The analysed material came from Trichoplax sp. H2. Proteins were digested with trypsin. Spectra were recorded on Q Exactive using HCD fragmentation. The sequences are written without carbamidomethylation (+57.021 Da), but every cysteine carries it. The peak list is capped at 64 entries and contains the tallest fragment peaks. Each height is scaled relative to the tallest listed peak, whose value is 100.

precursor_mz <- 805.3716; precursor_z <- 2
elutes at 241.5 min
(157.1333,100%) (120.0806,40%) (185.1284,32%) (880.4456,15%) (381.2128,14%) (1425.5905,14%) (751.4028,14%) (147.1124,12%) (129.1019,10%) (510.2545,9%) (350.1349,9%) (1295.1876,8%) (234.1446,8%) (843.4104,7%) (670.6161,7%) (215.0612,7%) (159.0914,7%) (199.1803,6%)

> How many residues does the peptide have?
Peptide length = 13 residues.

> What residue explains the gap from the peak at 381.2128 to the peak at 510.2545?
Measured gap 129.0417 versus residue mass 129.0426: a match to glutamate (E).

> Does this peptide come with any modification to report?
No modifications to list.

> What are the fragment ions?
  120.0806 Imm-F
  129.1019 y1-H2O
  147.1124 y1
  157.1333 a2
  159.0914 Imm-W
  185.1284 b2
  234.1446 y2
  381.2128 y3
  510.2545 y4
  751.4028 y6
  880.4456 y7

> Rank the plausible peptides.
AIEDDWELQEFSK (99%)